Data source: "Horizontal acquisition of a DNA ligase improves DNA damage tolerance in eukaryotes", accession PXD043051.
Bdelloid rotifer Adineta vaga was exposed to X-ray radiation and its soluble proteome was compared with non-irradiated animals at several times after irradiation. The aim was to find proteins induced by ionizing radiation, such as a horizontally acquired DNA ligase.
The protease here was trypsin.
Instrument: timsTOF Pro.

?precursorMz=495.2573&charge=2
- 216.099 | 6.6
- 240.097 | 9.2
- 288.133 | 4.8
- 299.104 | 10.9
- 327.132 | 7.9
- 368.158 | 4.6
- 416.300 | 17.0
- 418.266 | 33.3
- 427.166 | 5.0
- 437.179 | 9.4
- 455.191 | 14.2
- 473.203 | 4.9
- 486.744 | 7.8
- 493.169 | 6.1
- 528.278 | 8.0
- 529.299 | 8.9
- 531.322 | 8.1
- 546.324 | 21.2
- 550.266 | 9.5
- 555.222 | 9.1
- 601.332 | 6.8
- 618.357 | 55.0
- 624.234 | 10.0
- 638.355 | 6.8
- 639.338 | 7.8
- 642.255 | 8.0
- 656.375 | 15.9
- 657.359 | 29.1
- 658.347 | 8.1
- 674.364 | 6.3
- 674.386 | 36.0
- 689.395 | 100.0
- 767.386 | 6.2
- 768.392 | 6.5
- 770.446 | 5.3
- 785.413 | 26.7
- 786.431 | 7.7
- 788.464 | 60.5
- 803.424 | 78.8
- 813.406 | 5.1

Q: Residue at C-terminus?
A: Residue: lysine (K).

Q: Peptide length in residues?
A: It contains 8 residues.

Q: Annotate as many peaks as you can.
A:
803.424 y7
674.386 y6
418.266 y4
657.359 y6-NH3
785.413 y7-H2O
546.324 y5
656.375 y6-H2O
555.222 b4-NH3
529.299 y5-NH3
642.255 b5-NH3
486.744 precursor-NH3^2
216.099 int QS
427.166 b3-NH3
288.133 a2

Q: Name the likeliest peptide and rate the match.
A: WEQQSLAK [high]

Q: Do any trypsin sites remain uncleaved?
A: None present.